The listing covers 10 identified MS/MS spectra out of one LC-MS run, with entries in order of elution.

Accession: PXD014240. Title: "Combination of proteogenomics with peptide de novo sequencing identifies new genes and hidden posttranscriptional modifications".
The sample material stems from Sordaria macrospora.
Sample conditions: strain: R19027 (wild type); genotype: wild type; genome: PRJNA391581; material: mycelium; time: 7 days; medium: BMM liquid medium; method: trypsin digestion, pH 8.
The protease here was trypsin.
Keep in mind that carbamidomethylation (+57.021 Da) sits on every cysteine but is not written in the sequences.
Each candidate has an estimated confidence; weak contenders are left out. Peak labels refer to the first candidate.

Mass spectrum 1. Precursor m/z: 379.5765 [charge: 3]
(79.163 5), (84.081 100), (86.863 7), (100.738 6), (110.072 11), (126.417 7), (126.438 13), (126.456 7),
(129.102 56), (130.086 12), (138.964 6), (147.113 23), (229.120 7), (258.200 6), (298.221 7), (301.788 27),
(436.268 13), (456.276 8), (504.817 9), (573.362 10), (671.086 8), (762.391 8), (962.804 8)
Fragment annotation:
  147.113 y1 +K
  573.362 y5
  504.817 y9²⁺
  436.268 b4
  129.102 y1-H2O
  130.086 y1-NH3
  456.276 y4-H2O
  84.081 immonium K-NH3
  110.072 immonium H
Top hit: KLGHKVEVVK
Match probability: 90%
Chemical formula: C52H93N15O13; Organism: Sordaria macrospora

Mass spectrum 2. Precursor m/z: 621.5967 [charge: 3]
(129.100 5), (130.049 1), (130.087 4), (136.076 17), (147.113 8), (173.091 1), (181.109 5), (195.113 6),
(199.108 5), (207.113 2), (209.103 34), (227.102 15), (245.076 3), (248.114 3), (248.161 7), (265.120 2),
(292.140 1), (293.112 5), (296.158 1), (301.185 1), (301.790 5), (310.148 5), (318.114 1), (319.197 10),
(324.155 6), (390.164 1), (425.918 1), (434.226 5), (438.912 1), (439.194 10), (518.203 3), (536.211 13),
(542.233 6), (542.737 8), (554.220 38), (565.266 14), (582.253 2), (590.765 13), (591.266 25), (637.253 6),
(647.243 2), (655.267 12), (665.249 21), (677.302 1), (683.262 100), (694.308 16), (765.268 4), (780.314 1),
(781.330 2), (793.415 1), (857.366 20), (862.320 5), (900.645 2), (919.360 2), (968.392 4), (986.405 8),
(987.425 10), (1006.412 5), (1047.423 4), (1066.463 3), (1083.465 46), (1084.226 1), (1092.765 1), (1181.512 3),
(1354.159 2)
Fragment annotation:
  147.113 y1 +K
  248.161 y2 +T
  319.197 y3 +A
  434.226 y4 +D
  565.266 y5 +M
  694.308 y6 +E
  857.366 y7 +Y
  986.405 y8 +E
  1083.465 y9 +P
  542.233 y9²⁺
  590.765 y10²⁺ +P
  209.103 b2 +HA
  310.148 b3 +T
  439.194 b4 +E
  554.220 b5 +D
  683.262 b6 +E
  780.314 b7 +P
  1006.412 b9 +PE
  130.087 y1-NH3
  301.185 y3-H2O
  968.392 y8-H2O
  582.253 y10-NH3²⁺
  292.140 b3-H2O
  536.211 b5-H2O
  665.249 b6-H2O
  181.109 a2
  655.267 a6
  173.091 int. AT
  195.113 int. PP
  199.108 int. EP-CO
  227.102 int. EP
  245.076 int. ED
  265.120 int. EY-CO
  293.112 int. EY
  318.114 int. MDA
  324.155 int. EPP
  390.164 int. PEY
  136.076 immonium Y
Top hit: HATEDEPPEYEMDATK
Match probability: 99%
Chemical formula: C78H115N19O32S; Organism: Sordaria macrospora

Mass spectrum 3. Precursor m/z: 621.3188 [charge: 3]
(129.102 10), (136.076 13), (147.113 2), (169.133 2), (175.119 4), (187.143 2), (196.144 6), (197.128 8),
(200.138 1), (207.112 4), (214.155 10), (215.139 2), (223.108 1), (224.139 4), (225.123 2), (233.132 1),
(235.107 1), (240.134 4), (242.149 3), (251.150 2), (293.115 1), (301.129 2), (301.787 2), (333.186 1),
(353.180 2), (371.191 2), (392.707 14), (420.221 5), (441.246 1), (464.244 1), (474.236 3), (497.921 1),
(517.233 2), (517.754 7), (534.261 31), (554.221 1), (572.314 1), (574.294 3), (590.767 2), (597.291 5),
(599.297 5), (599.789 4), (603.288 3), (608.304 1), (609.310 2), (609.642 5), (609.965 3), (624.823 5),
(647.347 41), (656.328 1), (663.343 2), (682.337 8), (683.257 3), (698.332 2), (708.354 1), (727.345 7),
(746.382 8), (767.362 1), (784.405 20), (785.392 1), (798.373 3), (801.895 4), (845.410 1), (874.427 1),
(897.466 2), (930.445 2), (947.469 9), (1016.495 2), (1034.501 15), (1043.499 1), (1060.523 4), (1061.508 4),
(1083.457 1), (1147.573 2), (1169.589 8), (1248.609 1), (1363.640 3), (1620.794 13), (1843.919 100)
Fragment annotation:
  175.119 y1 +R
  333.186 y3 +AS
  420.221 y4 +S
  534.261 y5 +N
  647.347 y6 +L
  784.405 y7 +H
  392.707 y7²⁺
  947.469 y8 +Y
  474.236 y8²⁺
  1034.501 y9 +S
  517.754 y9²⁺
  1147.573 y10 +I
  574.294 y10²⁺
  624.823 y11²⁺ +T
  682.337 y12²⁺ +D
  746.382 y13²⁺ +K
  497.921 y13³⁺
  1620.794 y14 +E
  242.149 b2 +QL
  371.191 b3 +E
  608.304 b10²⁺
  517.233 y5-NH3
  930.445 y8-NH3
  1016.495 y9-H2O
  801.895 y14-H2O²⁺
  224.139 b2-H2O
  225.123 b2-NH3
  353.180 b3-H2O
  597.291 b5-NH3
  698.332 b6-NH3
  897.466 b8-H2O
  1060.523 b9-H2O
  1061.508 b9-NH3
  599.297 b10-H2O²⁺
  599.789 b10-NH3²⁺
  656.328 b11-NH3²⁺
  214.155 a2
  187.143 int. TI-CO
  197.128 int. TI-H2O
  215.139 int. TI
  251.150 int. HL
  301.129 int. YH
  136.076 immonium Y
Top hit: QLEKDTISYHLNSASR
Match probability: 99%
Chemical formula: C79H128N24O28; Organism: Sordaria macrospora

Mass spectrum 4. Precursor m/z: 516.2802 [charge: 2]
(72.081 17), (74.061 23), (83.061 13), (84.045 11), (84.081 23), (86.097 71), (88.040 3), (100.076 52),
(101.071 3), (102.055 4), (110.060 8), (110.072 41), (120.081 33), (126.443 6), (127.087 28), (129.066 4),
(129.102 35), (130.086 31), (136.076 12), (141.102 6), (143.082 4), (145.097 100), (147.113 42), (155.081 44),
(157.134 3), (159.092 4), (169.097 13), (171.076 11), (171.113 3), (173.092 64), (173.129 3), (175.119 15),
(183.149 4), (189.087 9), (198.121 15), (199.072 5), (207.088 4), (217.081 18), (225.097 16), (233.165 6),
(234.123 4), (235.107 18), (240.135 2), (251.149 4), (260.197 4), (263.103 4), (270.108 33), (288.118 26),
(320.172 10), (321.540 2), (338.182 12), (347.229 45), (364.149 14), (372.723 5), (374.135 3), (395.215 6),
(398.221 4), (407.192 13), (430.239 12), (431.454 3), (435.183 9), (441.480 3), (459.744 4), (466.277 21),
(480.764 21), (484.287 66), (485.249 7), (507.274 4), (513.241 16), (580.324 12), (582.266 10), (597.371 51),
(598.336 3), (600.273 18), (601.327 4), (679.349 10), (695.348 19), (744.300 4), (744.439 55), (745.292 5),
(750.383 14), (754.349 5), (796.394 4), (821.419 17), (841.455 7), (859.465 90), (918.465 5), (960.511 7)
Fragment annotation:
  147.113 y1 +K
  260.197 y2 +I
  347.229 y3 +S
  484.287 y4 +H
  597.371 y5 +I
  744.439 y6 +F
  372.723 y6²⁺
  859.465 y7 +D
  430.239 y7²⁺
  960.511 y8 +T
  480.764 y8²⁺
  173.092 b2 +AT
  288.118 b3 +D
  435.183 b4 +F
  129.102 y1-H2O
  130.086 y1-NH3
  466.277 y4-H2O
  841.455 y7-H2O
  155.081 b2-H2O
  270.108 b3-H2O
  754.349 b7-H2O
  145.097 a2
  407.192 a4
  507.274 parent-H2O²⁺
  189.087 int. TD-CO
  199.072 int. TD-H2O
  207.088 int. HS-H2O
  217.081 int. TD
  225.097 int. HS
  235.107 int. DF-CO
  251.149 int. IH
  263.103 int. DF
  320.172 int. IHS-H2O
  338.182 int. IHS
  364.149 int. TDF
  398.221 int. FIH
  485.249 int. FIHS
  513.241 int. DFIH
  74.061 immonium T
  84.081 immonium K-NH3
  86.097 immonium L/I
  88.040 immonium D
  110.072 immonium H
  120.081 immonium F
Top hit: ATDFIHSIK
Match probability: 99%
Chemical formula: C47H74N12O14; Organism: Sordaria macrospora

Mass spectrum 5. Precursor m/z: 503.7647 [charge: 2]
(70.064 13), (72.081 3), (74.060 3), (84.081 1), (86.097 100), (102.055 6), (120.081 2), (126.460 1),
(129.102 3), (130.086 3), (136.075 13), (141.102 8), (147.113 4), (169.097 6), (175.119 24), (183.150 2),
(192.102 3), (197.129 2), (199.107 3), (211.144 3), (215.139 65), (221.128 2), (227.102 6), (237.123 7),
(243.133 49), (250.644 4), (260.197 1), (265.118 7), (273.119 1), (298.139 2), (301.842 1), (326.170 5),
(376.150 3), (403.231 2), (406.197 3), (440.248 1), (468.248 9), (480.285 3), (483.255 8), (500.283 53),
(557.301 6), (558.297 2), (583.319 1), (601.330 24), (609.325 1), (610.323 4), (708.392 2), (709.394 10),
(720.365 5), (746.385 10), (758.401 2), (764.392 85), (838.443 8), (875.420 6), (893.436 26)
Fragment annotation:
  175.119 y1 +R
  403.231 y3 +LD
  500.283 y4 +P
  250.644 y4²⁺
  601.330 y5 +T
  764.392 y6 +Y
  893.436 y7 +E
  243.133 b2 +IE
  406.197 b3 +Y
  273.119 y2-NH3
  483.255 y4-NH3
  583.319 y5-H2O
  746.385 y6-H2O
  875.420 y7-H2O
  215.139 a2
  183.150 int. PL-CO
  199.107 int. TP
  211.144 int. PL
  237.123 int. YT-CO
  265.118 int. YT
  326.170 int. PLD
  70.064 immonium P
  74.060 immonium T
  86.097 immonium L/I
  102.055 immonium E
  136.075 immonium Y
Top hit: IEYTPLDR
Match probability: 99%
Chemical formula: C45H71N11O15; Organism: Sordaria macrospora

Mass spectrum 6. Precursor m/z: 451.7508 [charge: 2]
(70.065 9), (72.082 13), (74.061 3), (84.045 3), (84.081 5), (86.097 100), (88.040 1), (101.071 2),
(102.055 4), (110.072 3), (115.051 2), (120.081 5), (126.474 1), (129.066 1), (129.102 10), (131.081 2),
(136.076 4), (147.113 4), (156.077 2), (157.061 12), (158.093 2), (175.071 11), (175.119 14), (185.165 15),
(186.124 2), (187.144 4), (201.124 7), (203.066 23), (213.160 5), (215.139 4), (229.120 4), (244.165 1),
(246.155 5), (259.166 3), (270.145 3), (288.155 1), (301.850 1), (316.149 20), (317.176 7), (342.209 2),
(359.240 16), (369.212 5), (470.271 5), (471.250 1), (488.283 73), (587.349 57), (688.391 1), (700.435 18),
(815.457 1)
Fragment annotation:
  175.119 y1 +R
  246.155 y2 +A
  359.240 y3 +L
  488.283 y4 +E
  587.349 y5 +V
  700.435 y6 +L
  815.457 y7 +D
  203.066 b2 +SD
  316.149 b3 +L
  158.093 y1-NH3
  342.209 y3-NH3
  470.271 y4-H2O
  175.071 a2
  288.155 a3
  185.165 int. LV-CO
  201.124 int. DL-CO
  213.160 int. LV
  229.120 int. DL
  72.082 immonium V
  84.045 immonium E-H2O
  86.097 immonium L/I
  88.040 immonium D
  102.055 immonium E
Top hit: SDLVELAR
Match probability: 99%
Chemical formula: C38H67N11O14; Organism: Sordaria macrospora

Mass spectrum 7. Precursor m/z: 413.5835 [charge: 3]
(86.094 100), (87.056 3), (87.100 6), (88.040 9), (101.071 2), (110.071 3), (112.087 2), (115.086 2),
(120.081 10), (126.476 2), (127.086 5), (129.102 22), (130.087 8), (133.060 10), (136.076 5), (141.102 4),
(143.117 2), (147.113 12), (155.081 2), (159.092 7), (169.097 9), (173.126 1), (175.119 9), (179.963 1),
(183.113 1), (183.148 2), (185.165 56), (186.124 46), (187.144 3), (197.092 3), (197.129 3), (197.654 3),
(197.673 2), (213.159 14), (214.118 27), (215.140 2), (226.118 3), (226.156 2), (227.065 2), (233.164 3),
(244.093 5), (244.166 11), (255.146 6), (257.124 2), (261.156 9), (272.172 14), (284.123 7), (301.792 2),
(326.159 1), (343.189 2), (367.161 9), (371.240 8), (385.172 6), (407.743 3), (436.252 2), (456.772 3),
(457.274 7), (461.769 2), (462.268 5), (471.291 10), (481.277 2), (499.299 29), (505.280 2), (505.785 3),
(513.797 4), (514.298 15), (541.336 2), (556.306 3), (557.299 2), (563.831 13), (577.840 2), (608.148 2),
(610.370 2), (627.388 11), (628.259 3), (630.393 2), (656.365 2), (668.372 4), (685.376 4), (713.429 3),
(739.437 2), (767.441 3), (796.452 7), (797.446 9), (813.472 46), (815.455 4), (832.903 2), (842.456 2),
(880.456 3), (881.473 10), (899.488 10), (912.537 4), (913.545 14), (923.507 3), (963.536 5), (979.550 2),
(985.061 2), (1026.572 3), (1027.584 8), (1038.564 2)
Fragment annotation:
  147.113 y1 +K
  261.156 y2 +N
  471.291 y4 +PL
  627.388 y5 +R
  813.472 y6 +W
  912.537 y7 +V
  456.772 y7²⁺
  1026.572 y8 +N
  513.797 y8²⁺
  213.159 b2 +IV
  129.102 y1-H2O
  130.087 y1-NH3
  610.370 y5-NH3
  796.452 y6-NH3
  505.280 y8-NH3²⁺
  481.277 b8-NH3²⁺
  185.165 a2
  86.094 immonium L/I
  87.056 immonium N
  112.087 immonium R-NH3
  159.092 immonium W
Top hit: IVNVWRPLNK
Match probability: 99%
Chemical formula: C58H95N17O13; Organism: Sordaria macrospora
Likely co-fragmented peptide: DQPGETLQVPR [z=3] - y1 175.119, b2 244.093, y2 272.172, y3 371.240, y4 499.299, b6 628.259, y6 713.429, y8 899.488

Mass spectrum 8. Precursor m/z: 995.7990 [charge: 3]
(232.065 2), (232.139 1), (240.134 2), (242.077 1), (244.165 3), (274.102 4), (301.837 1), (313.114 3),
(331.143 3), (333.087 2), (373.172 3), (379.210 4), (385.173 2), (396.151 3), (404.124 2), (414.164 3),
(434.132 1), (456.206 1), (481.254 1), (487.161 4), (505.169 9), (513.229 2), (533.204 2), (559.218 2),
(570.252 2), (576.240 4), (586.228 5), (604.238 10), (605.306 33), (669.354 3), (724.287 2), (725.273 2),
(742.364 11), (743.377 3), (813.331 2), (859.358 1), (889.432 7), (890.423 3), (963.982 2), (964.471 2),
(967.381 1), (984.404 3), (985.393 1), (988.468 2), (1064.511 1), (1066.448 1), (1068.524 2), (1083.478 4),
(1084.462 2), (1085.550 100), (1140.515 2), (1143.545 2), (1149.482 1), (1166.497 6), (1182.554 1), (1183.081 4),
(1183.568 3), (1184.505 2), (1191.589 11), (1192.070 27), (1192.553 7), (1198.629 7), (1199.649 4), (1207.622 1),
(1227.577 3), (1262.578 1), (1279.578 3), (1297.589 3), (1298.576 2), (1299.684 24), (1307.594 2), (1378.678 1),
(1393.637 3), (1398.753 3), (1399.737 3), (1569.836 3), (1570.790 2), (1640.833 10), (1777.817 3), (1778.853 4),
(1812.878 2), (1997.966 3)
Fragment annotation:
  232.139 y2 +GR
  379.210 y3 +F
  605.306 y5 +PE
  742.364 y6 +H
  889.432 y7 +F
  1085.550 y9 +PV
  1198.629 y10 +L
  1299.684 y11 +T
  1398.753 y12 +V
  1569.836 y14 +GN
  1640.833 y15 +A
  1812.878 y17 +GD
  963.982 y18²⁺ +N
  1997.966 y19 +A
  1191.589 y23²⁺
  373.172 b4
  533.204 b5 +C
  604.238 b6 +A
  859.358 b9 +PGT
  1068.524 y9-NH3
  1183.081 y23-NH3²⁺
  1298.576 y25-NH3²⁺
  240.134 b3-H2O
  586.228 b6-H2O
  1182.554 b24-NH3²⁺
  576.240 a6
  274.102 int. TGD
  333.087 int. GDC
  385.173 int. PGTE
  404.124 int. GDCA
  434.132 int. TGDC
  456.206 int. PGTEA
  481.254 int. PVFH
  570.252 int. PGTEAN
Top hit: VTGDCAPGTEANGDAGNVTLPVFHPEFGR
Match probability: 99%
Chemical formula: C128H193N37O44S; Organism: Sordaria macrospora

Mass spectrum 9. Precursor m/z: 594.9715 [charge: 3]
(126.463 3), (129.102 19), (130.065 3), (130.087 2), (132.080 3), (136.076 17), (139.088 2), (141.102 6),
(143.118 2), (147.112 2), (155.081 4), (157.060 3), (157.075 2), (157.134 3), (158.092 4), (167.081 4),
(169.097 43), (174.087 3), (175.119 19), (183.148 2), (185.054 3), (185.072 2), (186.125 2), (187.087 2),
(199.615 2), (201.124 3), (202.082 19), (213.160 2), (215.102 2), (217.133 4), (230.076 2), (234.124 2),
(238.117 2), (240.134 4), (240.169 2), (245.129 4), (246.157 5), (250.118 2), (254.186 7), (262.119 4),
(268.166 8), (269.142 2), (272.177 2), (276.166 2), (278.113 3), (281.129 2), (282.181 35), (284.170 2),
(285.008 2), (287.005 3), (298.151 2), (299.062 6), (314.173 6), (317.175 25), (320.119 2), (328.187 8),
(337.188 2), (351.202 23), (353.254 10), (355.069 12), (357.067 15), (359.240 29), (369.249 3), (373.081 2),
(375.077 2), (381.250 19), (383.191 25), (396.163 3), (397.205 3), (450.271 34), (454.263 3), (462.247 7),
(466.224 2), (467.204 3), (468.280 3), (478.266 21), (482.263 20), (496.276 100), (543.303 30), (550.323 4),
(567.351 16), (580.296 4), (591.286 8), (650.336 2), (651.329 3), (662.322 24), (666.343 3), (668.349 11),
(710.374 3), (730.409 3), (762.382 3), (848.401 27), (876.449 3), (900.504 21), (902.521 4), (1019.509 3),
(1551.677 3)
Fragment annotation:
  175.119 y1 +R
  276.166 y2 +T
  462.247 y3 +W
  591.286 y4 +E
  662.322 y5 +A
  848.401 y6 +W
  668.349 b6
  158.092 y1-NH3
  396.163 b3-NH3
  467.204 b4-NH3
  651.329 b6-NH3
Top hit: QHFALAPGIWAEWTR
Match probability: 90%
Chemical formula: C85H119N23O20; Organism: Sordaria macrospora

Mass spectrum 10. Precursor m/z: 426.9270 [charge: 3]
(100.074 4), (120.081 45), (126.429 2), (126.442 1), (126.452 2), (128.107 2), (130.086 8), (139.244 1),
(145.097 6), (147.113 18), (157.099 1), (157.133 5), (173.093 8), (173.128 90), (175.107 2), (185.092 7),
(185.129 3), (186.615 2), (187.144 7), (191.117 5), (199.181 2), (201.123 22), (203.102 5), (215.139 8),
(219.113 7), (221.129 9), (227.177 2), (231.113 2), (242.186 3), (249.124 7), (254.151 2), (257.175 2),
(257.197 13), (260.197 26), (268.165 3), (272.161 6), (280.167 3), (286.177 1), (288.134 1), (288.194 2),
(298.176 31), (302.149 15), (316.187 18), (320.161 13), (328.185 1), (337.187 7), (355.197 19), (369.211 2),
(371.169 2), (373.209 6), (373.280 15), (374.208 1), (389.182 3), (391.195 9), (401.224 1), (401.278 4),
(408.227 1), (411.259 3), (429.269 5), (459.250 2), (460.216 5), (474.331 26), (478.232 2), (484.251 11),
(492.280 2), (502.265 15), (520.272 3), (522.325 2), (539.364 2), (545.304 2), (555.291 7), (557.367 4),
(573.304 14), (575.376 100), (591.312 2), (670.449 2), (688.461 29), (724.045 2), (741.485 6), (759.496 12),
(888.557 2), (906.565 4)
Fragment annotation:
  147.113 y1 +K
  260.197 y2 +L
  373.280 y3 +L
  187.144 y3²⁺
  474.331 y4 +T
  575.376 y5 +T
  288.194 y5²⁺
  688.461 y6 +I
  759.496 y7 +A
  906.565 y8 +F
  201.123 b2 +SI
  272.161 b3 +A
  373.209 b4 +T
  520.272 b5 +F
  591.312 b6 +A
  130.086 y1-NH3
  242.186 y2-H2O
  557.367 y5-H2O
  670.449 y6-H2O
  741.485 y7-H2O
  888.557 y8-H2O
  254.151 b3-H2O
  355.197 b4-H2O
  502.265 b5-H2O
  573.304 b6-H2O
  173.128 a2
  492.280 a5
  145.097 int. AT-CO
  157.133 int. IA-CO
  173.093 int. AT
  175.107 int. TT-CO
  185.092 int. TT-H2O
  185.129 int. IA
  191.117 int. FA-CO
  199.181 int. LL-CO
  203.102 int. TT
  215.139 int. IT
  219.113 int. FA
  221.129 int. TF-CO
  227.177 int. LL
  231.113 int. TF-H2O
  249.124 int. TF
  268.165 int. IAT-H2O
  286.177 int. IAT
  298.176 int. ITT-H2O
  302.149 int. ATF-H2O
  316.187 int. ITT
  320.161 int. ATF
  391.195 int. ATFA
  429.269 int. ITTL
  120.081 immonium F
Top hit: SIATFAITTLLK
Match probability: 99%
Chemical formula: C60H103N13O17; Organism: Sordaria macrospora